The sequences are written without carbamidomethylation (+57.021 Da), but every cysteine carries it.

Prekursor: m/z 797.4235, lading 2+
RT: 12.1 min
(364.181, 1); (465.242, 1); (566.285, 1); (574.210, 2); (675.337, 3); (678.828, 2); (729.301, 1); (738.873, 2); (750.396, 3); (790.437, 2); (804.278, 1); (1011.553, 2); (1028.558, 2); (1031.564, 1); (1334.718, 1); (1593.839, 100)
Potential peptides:
#1 VYTTTPKKPNSAMR	90%
Precursor mass error: -1.3 ppm
Intensity explained: 9%
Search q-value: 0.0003
Protein's organism: Flavobacterium johnsoniae
Observed mass: 1592.832 Da
Matched peaks:
y6: 675.337
y9: 1028.558
b3: 364.181
b4: 465.242
b5: 566.285
y9-NH3: 1011.553
y13-H2O++: 738.873

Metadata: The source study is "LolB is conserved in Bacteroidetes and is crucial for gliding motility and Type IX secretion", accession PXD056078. organism=Flavobacterium johnsoniae. Digestion protease: trypsin. The instrument in this experiment was timsTOF Pro.